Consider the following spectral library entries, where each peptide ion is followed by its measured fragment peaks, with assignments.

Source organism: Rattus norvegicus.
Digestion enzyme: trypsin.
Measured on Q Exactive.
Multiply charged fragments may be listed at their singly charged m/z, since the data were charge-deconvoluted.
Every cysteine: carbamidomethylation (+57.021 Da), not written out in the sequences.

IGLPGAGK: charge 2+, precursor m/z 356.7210
51.763   3; 56.438   3; 60.045   3
60.941   4; 60.944   28; 69.070   4
70.066   12 <imm P>; 70.351   3; 72.081   12
73.047   30; 74.047   7; 75.484   3
84.082   3 <imm K-NH3>; 86.097   100 <imm L/I>; 91.058   40
92.017   4; 92.057   5; 93.054   4
111.730   2; 129.102   4 <y1-H2O>; 155.081   6
161.095   3; 163.302   3; 171.113   12 <b2>
173.128   4; 175.119   6; 184.795   3
186.123   4 <y2-H2O>; 190.630   2; 204.135   7 <y2>
210.026   3; 215.126   5 <y5 2+>; 225.098   9
226.119   5 <internal PGA>; 249.185   8; 255.144   6
269.977   3; 272.170   6; 275.172   6 <y3>
283.140   5 <internal PGAG>; 285.009   18; 286.008   45
301.150   4; 324.167   5; 332.191   3 <y4>
411.235   5; 429.244   39 <y5>; 472.286   5
551.015   2; 599.348   6 <y7>; 675.708   3
Confidence: 99%